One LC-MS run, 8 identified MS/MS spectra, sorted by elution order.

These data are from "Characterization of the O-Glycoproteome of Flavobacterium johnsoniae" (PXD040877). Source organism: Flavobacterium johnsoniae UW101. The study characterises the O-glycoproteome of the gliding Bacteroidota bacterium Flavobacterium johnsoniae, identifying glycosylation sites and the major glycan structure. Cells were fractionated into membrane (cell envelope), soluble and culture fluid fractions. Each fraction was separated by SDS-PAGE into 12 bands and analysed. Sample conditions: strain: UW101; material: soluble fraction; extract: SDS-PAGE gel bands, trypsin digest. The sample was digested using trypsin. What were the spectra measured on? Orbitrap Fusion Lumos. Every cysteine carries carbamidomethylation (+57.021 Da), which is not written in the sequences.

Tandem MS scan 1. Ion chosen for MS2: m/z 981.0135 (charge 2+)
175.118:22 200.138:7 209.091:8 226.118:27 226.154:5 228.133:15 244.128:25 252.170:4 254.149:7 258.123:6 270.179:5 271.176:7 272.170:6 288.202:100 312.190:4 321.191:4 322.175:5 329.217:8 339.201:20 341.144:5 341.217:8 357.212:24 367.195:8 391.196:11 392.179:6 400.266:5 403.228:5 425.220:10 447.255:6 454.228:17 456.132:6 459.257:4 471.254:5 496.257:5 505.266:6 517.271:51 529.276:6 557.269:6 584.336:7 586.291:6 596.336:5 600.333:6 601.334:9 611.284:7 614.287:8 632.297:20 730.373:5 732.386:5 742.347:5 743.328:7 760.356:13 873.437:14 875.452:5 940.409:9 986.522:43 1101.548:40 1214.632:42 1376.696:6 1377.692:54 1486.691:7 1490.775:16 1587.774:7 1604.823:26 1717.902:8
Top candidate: DKINLYIDLIQN[Deamidated]NDIR
Probability: 0.95
Elemental formula: C86H141N23O29
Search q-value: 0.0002
Measured neutral mass: 1960.012 Da
Order not shown by the fragments: D1-K2
Explained peaks:
175.118 22 y1
200.138 7 int(IN-CO)
209.091 8 n/a
226.118 27 b2-H2O
226.154 5 n/a
228.133 15 int(IN)
244.128 25 b2
252.170 4 n/a
254.149 7 n/a
258.123 6 n/a
270.179 5 n/a
271.176 7 y2-NH3
272.170 6 n/a
288.202 100 y2
312.190 4 n/a
321.191 4 n/a
322.175 5 n/a
329.217 8 a3
339.201 20 b3-H2O
341.144 5 n/a
341.217 8 int(INL)
357.212 24 b3
367.195 8 n/a
391.196 11 int(NLY)
392.179 6 int(YID)
400.266 5 n/a
403.228 5 y3
425.220 10 n/a
447.255 6 n/a
454.228 17 b4-NH3
456.132 6 n/a
459.257 4 n/a
471.254 5 b4
496.257 5 n/a
505.266 6 int(LYID)
517.271 51 y4
529.276 6 n/a
557.269 6 n/a
584.336 7 b5
586.291 6 n/a
596.336 5 n/a
600.333 6 n/a
601.334 9 n/a
611.284 7 n/a
614.287 8 y5-H2O
632.297 20 y5
730.373 5 b6-NH3
732.386 5 n/a
742.347 5 y6-H2O
743.328 7 y6-NH3
760.356 13 y6
873.437 14 y7
875.452 5 n/a
940.409 9 n/a
986.522 43 y8
1101.548 40 y9
1214.632 42 y10
1376.696 6 n/a
1377.692 54 y11
1486.691 7 n/a
1490.775 16 y12
1587.774 7 n/a
1604.823 26 y13
1717.902 8 y14

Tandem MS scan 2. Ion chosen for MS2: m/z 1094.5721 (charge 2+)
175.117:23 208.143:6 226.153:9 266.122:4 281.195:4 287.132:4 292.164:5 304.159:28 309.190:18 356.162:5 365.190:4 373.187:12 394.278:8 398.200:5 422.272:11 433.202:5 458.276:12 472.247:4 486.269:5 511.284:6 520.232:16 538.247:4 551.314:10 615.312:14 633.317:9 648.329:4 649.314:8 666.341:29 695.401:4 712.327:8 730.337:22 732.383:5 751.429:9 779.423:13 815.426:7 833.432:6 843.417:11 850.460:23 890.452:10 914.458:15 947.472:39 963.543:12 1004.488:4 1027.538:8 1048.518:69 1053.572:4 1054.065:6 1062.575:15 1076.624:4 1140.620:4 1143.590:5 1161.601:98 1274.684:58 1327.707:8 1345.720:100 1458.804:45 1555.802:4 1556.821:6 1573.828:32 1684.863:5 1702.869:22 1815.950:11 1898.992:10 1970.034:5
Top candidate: [Delta:H(2)C(2)]-KAM[Oxidation]LEDIAILTGGTVISEER
Probability: 0.90
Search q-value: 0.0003
Measured neutral mass: 2187.130 Da
Order not shown by the fragments: K1-A2
Explained peaks:
175.117 23 y1
208.143 6 b2-H2O
226.153 9 b2
266.122 4 n/a
281.195 4 n/a
287.132 4 y2-NH3
292.164 5 n/a
304.159 28 y2
309.190 18 b3-CH4SO
356.162 5 b3-NH3
365.190 4 n/a
373.187 12 b3
394.278 8 n/a
398.200 5 n/a
422.272 11 b4-CH4SO
433.202 5 y3
458.276 12 a4
472.247 4 n/a
486.269 5 b4
511.284 6 n/a
520.232 16 y4
538.247 4 n/a
551.314 10 b5-CH4SO
615.312 14 b5
633.317 9 y5
648.329 4 n/a
649.314 8 n/a
666.341 29 b6-CH4SO
695.401 4 n/a
712.327 8 b6-H2O
730.337 22 b6
732.383 5 y6
751.429 9 n/a
779.423 13 b7-CH4SO
815.426 7 y7-H2O
833.432 6 y7
843.417 11 b7
850.460 23 b8-CH4SO
890.452 10 y8
914.458 15 b8
947.472 39 y9
963.543 12 b9-CH4SO
1004.488 4 n/a
1027.538 8 b9
1048.518 69 y10
1053.572 4 n/a
1054.065 6 n/a
1062.575 15 p-CH4SO++
1076.624 4 b10-CH4SO
1140.620 4 b10
1143.590 5 y11-H2O
1161.601 98 y11
1274.684 58 y12
1327.707 8 y13-H2O
1345.720 100 y13
1458.804 45 y14
1555.802 4 n/a
1556.821 6 n/a
1573.828 32 y15
1684.863 5 y16-H2O
1702.869 22 y16
1815.950 11 y17
1898.992 10 y18-CH4SO
1970.034 5 y19-CH4SO

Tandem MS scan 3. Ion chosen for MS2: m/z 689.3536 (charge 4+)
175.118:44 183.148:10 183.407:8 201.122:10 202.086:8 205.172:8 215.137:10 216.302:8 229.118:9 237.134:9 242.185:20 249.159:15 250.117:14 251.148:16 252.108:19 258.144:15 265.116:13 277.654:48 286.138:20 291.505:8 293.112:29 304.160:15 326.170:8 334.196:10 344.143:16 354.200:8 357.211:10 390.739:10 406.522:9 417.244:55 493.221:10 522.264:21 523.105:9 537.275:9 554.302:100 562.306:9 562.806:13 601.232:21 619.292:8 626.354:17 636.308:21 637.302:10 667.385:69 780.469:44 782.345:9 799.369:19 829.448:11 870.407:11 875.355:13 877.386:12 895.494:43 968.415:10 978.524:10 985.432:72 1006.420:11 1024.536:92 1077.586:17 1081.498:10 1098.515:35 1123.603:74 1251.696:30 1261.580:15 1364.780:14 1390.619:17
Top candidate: N[Deamidated]GLVHNYADLYELKVEDILHLER
Probability: 0.95
Elemental formula: C124H192N32O39
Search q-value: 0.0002
Measured neutral mass: 2753.385 Da
Order not shown by the fragments: N1-L3, V4-H5
Explained peaks:
175.118 44 y1
183.148 10 n/a
183.407 8 n/a
201.122 10 int(DL-CO)
202.086 8 n/a
205.172 8 n/a
215.137 10 n/a
216.302 8 n/a
229.118 9 int(DL)
237.134 9 int(VH)
242.185 20 int(LK)
249.159 15 n/a
250.117 14 n/a
251.148 16 int(LH)
252.108 19 int(HN)
258.144 15 a3
265.116 13 int(YE-CO)
277.654 48 y4++
286.138 20 b3
291.505 8 n/a
293.112 29 int(YE)
304.160 15 y2
326.170 8 n/a
334.196 10 y5++
344.143 16 int(VED)
354.200 8 n/a
357.211 10 int(KVE)
390.739 10 y6++
406.522 9 n/a
417.244 55 y3
493.221 10 b9++
522.264 21 b5
523.105 9 n/a
537.275 9 y4-NH3
554.302 100 y4
562.306 9 y9++
562.806 13 n/a
601.232 21 n/a
619.292 8 n/a
626.354 17 y10++
636.308 21 b6
637.302 10 n/a
667.385 69 y5
780.469 44 y6
782.345 9 b7-NH3
799.369 19 b7
829.448 11 n/a
870.407 11 b8
875.355 13 n/a
877.386 12 n/a
895.494 43 y7
968.415 10 b9-NH3
978.524 10 y16++
985.432 72 b9
1006.420 11 n/a
1024.536 92 y8
1077.586 17 n/a
1081.498 10 b10-NH3
1098.515 35 b10
1123.603 74 y9
1251.696 30 y10
1261.580 15 b11
1364.780 14 y11
1390.619 17 b12

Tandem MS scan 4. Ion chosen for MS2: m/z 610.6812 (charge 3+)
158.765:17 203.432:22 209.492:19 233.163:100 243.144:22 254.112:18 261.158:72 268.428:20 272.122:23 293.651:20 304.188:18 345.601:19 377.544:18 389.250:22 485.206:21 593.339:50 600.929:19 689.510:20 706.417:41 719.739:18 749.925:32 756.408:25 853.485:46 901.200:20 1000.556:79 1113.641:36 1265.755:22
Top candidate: IFAPSSLLFFIGFNKK via the M+1 peak
Probability: 0.90
Elemental formula: C92H137N19O20
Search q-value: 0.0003
Measured neutral mass: 1829.022 Da (M+1 peak)
Order not shown by the fragments: I1-F2, A3-L7, G12-F13, N14-K16
Explained peaks:
158.765 17 n/a
203.432 22 n/a
209.492 19 n/a
233.163 100 a2
243.144 22 b2-H2O
254.112 18 int(PSS-H2O)
261.158 72 b2
268.428 20 n/a
272.122 23 int(PSS)
293.651 20 n/a
304.188 18 n/a
345.601 19 n/a
377.544 18 n/a
389.250 22 y3
485.206 21 n/a
593.339 50 y5
600.929 19 n/a
689.510 20 n/a
706.417 41 y6
719.739 18 n/a
749.925 32 n/a
756.408 25 n/a
853.485 46 y7
901.200 20 n/a
1000.556 79 y8
1113.641 36 y9
1265.755 22 n/a

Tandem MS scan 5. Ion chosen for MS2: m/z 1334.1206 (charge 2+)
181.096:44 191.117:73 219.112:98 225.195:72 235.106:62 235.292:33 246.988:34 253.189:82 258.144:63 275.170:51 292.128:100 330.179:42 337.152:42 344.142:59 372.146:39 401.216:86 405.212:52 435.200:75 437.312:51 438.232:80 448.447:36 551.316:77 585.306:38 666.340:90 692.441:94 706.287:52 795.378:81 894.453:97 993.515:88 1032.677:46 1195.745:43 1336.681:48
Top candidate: AFFSLYQENDDLTEVVEDLYQK via the M+1 peak
Probability: 0.90
Elemental formula: C121H176N26O42
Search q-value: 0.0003
Measured neutral mass: 2666.227 Da (M+1 peak)
Order not shown by the fragments: A1-F2, F3-D11, L12-E14, Q21-K22
Explained peaks:
181.096 44 n/a
191.117 73 a2
219.112 98 b2
225.195 72 n/a
235.106 62 int(FS)
235.292 33 n/a
246.988 34 n/a
253.189 82 n/a
258.144 63 y2-NH3
275.170 51 y2
292.128 100 int(YQ)
330.179 42 n/a
337.152 42 n/a
344.142 59 int(DDL)
372.146 39 n/a
401.216 86 n/a
405.212 52 int(LYQ)
435.200 75 b4-H2O
437.312 51 n/a
438.232 80 y3
448.447 36 n/a
551.316 77 y4
585.306 38 n/a
666.340 90 y5
692.441 94 n/a
706.287 52 n/a
795.378 81 y6
894.453 97 y7
993.515 88 y8
1032.677 46 n/a
1195.745 43 n/a
1336.681 48 y11

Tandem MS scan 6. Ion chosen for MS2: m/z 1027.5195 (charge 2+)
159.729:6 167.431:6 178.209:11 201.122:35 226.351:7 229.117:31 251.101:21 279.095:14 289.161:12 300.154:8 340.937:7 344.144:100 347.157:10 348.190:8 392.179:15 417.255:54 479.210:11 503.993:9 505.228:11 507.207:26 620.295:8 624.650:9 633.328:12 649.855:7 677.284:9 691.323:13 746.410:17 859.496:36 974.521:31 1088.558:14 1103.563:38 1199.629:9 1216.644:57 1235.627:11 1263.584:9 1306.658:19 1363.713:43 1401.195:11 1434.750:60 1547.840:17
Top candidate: DLDYLAFLEDILTDNRK
Probability: 0.99
Elemental formula: C92H144N22O31
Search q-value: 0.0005
Measured neutral mass: 2053.024 Da
Order not shown by the fragments: D1-L2, T13-D14, N15-K17
Explained peaks:
159.729 6 n/a
167.431 6 n/a
178.209 11 n/a
201.122 35 a2
226.351 7 n/a
229.117 31 b2
251.101 21 int(DY-CO)
279.095 14 int(DY)
289.161 12 n/a
300.154 8 n/a
340.937 7 n/a
344.144 100 b3
347.157 10 n/a
348.190 8 int(YLA)
392.179 15 int(LDY)
417.255 54 y3
479.210 11 a4
503.993 9 n/a
505.228 11 int(FLED)
507.207 26 b4
620.295 8 b5
624.650 9 n/a
633.328 12 y5
649.855 7 n/a
677.284 9 n/a
691.323 13 b6
746.410 17 y6
859.496 36 y7
974.521 31 y8
1088.558 14 n/a
1103.563 38 y9
1199.629 9 y10-NH3
1216.644 57 y10
1235.627 11 n/a
1263.584 9 n/a
1306.658 19 n/a
1363.713 43 y11
1401.195 11 n/a
1434.750 60 y12
1547.840 17 y13

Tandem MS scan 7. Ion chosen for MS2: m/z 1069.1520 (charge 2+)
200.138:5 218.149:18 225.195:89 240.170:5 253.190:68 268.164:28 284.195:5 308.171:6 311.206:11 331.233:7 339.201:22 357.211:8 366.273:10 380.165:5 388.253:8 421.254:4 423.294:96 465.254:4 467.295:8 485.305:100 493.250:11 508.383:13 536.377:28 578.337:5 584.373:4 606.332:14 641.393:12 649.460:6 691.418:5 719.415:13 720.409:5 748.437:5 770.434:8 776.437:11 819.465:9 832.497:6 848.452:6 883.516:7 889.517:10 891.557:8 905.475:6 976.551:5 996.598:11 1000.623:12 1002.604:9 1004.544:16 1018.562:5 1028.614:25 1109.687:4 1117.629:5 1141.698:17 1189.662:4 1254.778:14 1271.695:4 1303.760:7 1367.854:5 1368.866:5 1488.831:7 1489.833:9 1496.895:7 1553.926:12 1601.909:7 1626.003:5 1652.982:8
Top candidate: [Delta:H(2)C(2)]-LLIGLLGQGHILLEGVPGLAK
Probability: 0.85
Alternatives: other, 0.15
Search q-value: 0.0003
Measured neutral mass: 2136.289 Da
Order not shown by the fragments: L1-L2, G7-Q8, A20-K21
Explained peaks:
200.138 5 y2-H2O
218.149 18 y2
225.195 89 a2
240.170 5 n/a
253.190 68 b2
268.164 28 int(PGL)
284.195 5 int(LIG)
308.171 6 int(GHI)
311.206 11 n/a
331.233 7 y3
339.201 22 int(PGLA)
357.211 8 n/a
366.273 10 b3
380.165 5 int(GQGH)
388.253 8 y4
421.254 4 int(GHIL)
423.294 96 b4
465.254 4 n/a
467.295 8 n/a
485.305 100 y5
493.250 11 n/a
508.383 13 a5
536.377 28 b5
578.337 5 n/a
584.373 4 y6
606.332 14 n/a
641.393 12 y7
649.460 6 b6
691.418 5 n/a
719.415 13 n/a
720.409 5 n/a
748.437 5 n/a
770.434 8 y8
776.437 11 n/a
819.465 9 n/a
832.497 6 n/a
848.452 6 n/a
883.516 7 y9
889.517 10 n/a
891.557 8 b9
905.475 6 n/a
976.551 5 n/a
996.598 11 y10
1000.623 12 a10
1002.604 9 n/a
1004.544 16 n/a
1018.562 5 n/a
1028.614 25 b10
1109.687 4 y11
1117.629 5 n/a
1141.698 17 b11
1189.662 4 n/a
1254.778 14 b12
1271.695 4 n/a
1303.760 7 y13
1367.854 5 b13
1368.866 5 b13 isotope
1488.831 7 y15
1489.833 9 y15 isotope
1496.895 7 b14
1553.926 12 b15
1601.909 7 y16
1626.003 5 n/a
1652.982 8 b16

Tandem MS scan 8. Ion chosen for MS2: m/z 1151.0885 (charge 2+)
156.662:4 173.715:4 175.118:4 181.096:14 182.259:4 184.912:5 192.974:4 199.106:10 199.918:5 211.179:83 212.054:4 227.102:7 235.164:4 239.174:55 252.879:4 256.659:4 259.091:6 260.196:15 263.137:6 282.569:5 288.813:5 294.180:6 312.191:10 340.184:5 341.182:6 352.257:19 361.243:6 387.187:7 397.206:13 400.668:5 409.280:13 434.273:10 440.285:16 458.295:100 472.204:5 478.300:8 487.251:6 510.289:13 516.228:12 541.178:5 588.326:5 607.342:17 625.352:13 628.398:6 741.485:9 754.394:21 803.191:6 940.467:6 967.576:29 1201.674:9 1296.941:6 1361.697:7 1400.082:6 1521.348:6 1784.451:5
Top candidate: [Delta:H(2)C(2)]-VILGSEEWCSFPELGIPTIK
Probability: 0.90
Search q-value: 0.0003
Measured neutral mass: 2300.162 Da
Order not shown by the fragments: V1-I2, S5-E6, S10-F11, P12-E13, G15-I16, I19-K20
Explained peaks:
156.662 4 n/a
173.715 4 n/a
175.118 4 n/a
181.096 14 int(PT-H2O)
182.259 4 n/a
184.912 5 n/a
192.974 4 n/a
199.106 10 int(PT)
199.918 5 n/a
211.179 83 a2
212.054 4 n/a
227.102 7 int(PE)
235.164 4 n/a
239.174 55 b2
252.879 4 n/a
256.659 4 n/a
259.091 6 int(EE)
260.196 15 y2
263.137 6 n/a
282.569 5 n/a
288.813 5 n/a
294.180 6 int(IPT-H2O)
312.191 10 int(IPT)
340.184 5 int(PEL)
341.182 6 n/a
352.257 19 b3
361.243 6 y3
387.187 7 int(LGSE)
397.206 13 int(PELG)
400.668 5 n/a
409.280 13 b4
434.273 10 n/a
440.285 16 y4-H2O
458.295 100 y4
472.204 5 n/a
478.300 8 b5-H2O
487.251 6 int(FPEL)
510.289 13 int(PELGI)
516.228 12 n/a
541.178 5 n/a
588.326 5 n/a
607.342 17 b6-H2O
625.352 13 b6
628.398 6 y6
741.485 9 y7
754.394 21 b7
803.191 6 n/a
940.467 6 b8
967.576 29 y9
1201.674 9 y11
1296.941 6 n/a
1361.697 7 y12
1400.082 6 n/a
1521.348 6 n/a
1784.451 5 n/a